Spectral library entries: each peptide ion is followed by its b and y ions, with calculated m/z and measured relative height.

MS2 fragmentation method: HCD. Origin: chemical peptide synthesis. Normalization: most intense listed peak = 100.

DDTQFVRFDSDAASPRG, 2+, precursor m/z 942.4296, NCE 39
231.061 -> 24 (b(2))
329.193 -> 23 (y(3))
332.109 -> 16 (b(3))
416.225 -> 9 (y(4))
460.167 -> 14 (b(4))
487.262 -> 6 (y(5))
558.299 -> 100 (y(6))
607.236 -> 12 (b(5))
760.358 -> 39 (y(8))
827.403 -> 46 (y(15)(2+))
862.405 -> 6 (b(7))
875.385 -> 16 (y(9))
884.916 -> 12 (y(16)(2+))
1009.474 -> 7 (b(8))
1022.454 -> 24 (y(10))
1124.501 -> 20 (b(9))
1211.533 -> 11 (b(10))
1326.560 -> 46 (b(11))
1397.597 -> 6 (b(12))

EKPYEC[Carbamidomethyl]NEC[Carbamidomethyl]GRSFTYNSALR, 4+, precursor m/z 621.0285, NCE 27
175.119 -> 8 (y(1))
258.145 -> 5 (b(2))
280.661 -> 12 (y(5)(2+))
288.203 -> 15 (y(2))
359.240 -> 27 (y(3))
362.193 -> 5 (y(6)(2+))
446.272 -> 64 (y(4))
518.261 -> 6 (b(4))
560.315 -> 100 (y(5))
636.328 -> 19 (y(11)(2+))
647.304 -> 7 (b(5))
716.344 -> 73 (y(12)(2+))
723.378 -> 21 (y(6))
741.990 -> 30 (y(18)(3+))
780.865 -> 21 (y(13)(2+))
829.340 -> 14 (b(13)(2+))
837.886 -> 22 (y(14)(2+))
879.864 -> 30 (b(14)(2+))
961.396 -> 7 (b(15)(2+))
1018.417 -> 5 (b(16)(2+))

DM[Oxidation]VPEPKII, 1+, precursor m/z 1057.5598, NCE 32
245.186 -> 4 (y(2))
263.070 -> 40 (b(2))
362.138 -> 23 (b(3))
373.281 -> 5 (y(3))
459.191 -> 2 (b(4))
470.334 -> 100 (y(4))
588.233 -> 4 (b(5))
599.376 -> 2 (y(5))
696.429 -> 62 (y(6))
795.497 -> 6 (y(7))
813.381 -> 2 (b(7))
926.465 -> 9 (b(8))
942.533 -> 5 (y(8))

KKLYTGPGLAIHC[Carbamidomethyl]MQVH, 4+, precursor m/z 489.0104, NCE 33
129.102 -> 31 (b(2)(2+))
156.077 -> 100 (y(1))
192.106 -> 1 (y(3)(2+))
212.136 -> 1 (b(5)(3+))
255.145 -> 12 (y(2))
257.197 -> 3 (b(2))
267.176 -> 1 (b(4)(2+))
317.700 -> 1 (b(5)(2+))
337.641 -> 1 (y(5)(2+))
346.211 -> 1 (b(6)(2+))
370.281 -> 2 (b(3))
383.204 -> 2 (y(3))
406.171 -> 19 (y(6)(2+))
421.543 -> 29 (y(11)(3+))
423.248 -> 1 (b(8)(2+))
440.550 -> 1 (y(12)(3+))
462.713 -> 7 (y(7)(2+))
479.790 -> 1 (b(9)(2+))
498.231 -> 11 (y(8)(2+))
514.244 -> 6 (y(4))
533.345 -> 2 (b(4))
554.773 -> 6 (y(9)(2+))
566.281 -> 1 (y(15)(3+))
583.284 -> 25 (y(10)(2+))
631.810 -> 16 (y(11)(2+))
634.392 -> 1 (b(5))
640.380 -> 1 (b(12)(2+))
660.321 -> 7 (y(12)(2+))
674.275 -> 12 (y(5))
691.414 -> 5 (b(6))
710.845 -> 1 (y(13)(2+))
792.377 -> 1 (y(14)(2+))
811.334 -> 12 (y(6))
845.488 -> 1 (b(8))
849.945 -> 1 (b(15)(2+))
924.418 -> 3 (y(7))
995.455 -> 3 (y(8))
1108.539 -> 1 (y(9))
1165.561 -> 1 (y(10))

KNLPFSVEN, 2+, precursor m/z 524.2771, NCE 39
133.061 -> 100 (y(1))
243.145 -> 16 (b(2))
262.103 -> 15 (y(2))
344.195 -> 1 (b(6)(2+))
356.229 -> 40 (b(3))
361.172 -> 2 (y(3))
448.204 -> 2 (y(4))
453.282 -> 8 (b(4))
600.350 -> 11 (b(5))
687.382 -> 20 (b(6))
692.325 -> 5 (y(6))
786.451 -> 11 (b(7))
915.493 -> 4 (b(8))

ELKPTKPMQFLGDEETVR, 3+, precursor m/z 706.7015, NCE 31
175.119 -> 26 (y(1))
243.134 -> 10 (b(2))
371.229 -> 4 (b(3))
375.235 -> 7 (y(3))
504.278 -> 8 (y(4))
633.320 -> 25 (y(5))
711.340 -> 12 (y(12)(2+))
748.347 -> 17 (y(6))
775.388 -> 12 (y(13)(2+))
805.369 -> 100 (y(7))
825.911 -> 5 (y(14)(2+))
874.438 -> 69 (y(15)(2+))
918.453 -> 46 (y(8))
938.485 -> 11 (y(16)(2+))
1065.521 -> 36 (y(9))
1324.620 -> 4 (y(11))
1421.673 -> 39 (y(12))

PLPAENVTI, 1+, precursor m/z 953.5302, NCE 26
211.144 -> 6 (b(2))
233.150 -> 1 (y(2))
308.197 -> 2 (b(3))
379.234 -> 9 (b(4))
446.261 -> 1 (y(4))
508.277 -> 20 (b(5))
575.304 -> 1 (y(5))
622.320 -> 20 (b(6))
721.388 -> 66 (b(7))
743.393 -> 100 (y(7))
822.436 -> 20 (b(8))
856.477 -> 5 (y(8))

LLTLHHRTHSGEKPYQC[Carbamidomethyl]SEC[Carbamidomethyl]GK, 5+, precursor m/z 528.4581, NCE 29
147.113 -> 20 (y(1))
204.134 -> 21 (y(2))
227.175 -> 67 (b(2))
364.165 -> 34 (y(3))
370.639 -> 5 (y(6)(2+))
434.668 -> 4 (y(7)(2+))
493.208 -> 27 (y(4))
555.320 -> 11 (b(9)(2+))
564.726 -> 15 (y(9)(2+))
580.240 -> 42 (y(5))
589.919 -> 8 (y(15)(3+))
641.953 -> 20 (y(16)(3+))
687.639 -> 100 (y(17)(3+))
721.806 -> 9 (y(12)(2+))
733.325 -> 82 (y(18)(3+))
740.270 -> 51 (y(6))
765.322 -> 22 (y(13)(2+))
771.020 -> 18 (y(19)(3+))
868.329 -> 11 (y(7))

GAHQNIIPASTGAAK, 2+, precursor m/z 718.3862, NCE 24
147.113 -> 7 (y(1))
218.150 -> 6 (y(2))
266.125 -> 37 (b(3))
346.208 -> 4 (y(4))
394.183 -> 26 (b(4))
447.256 -> 4 (y(5))
508.226 -> 19 (b(5))
534.288 -> 4 (y(6))
574.296 -> 4 (b(12)(2+))
609.815 -> 4 (b(13)(2+))
621.310 -> 43 (b(6))
645.333 -> 3 (b(14)(2+))
654.357 -> 84 (y(13)(2+))
702.378 -> 100 (y(8))
734.394 -> 68 (b(7))
815.462 -> 51 (y(9))
902.484 -> 2 (b(9))
928.546 -> 19 (y(10))
1042.589 -> 35 (y(11))
1090.564 -> 2 (b(11))
1170.648 -> 24 (y(12))
1218.623 -> 4 (b(13))
1289.660 -> 4 (b(14))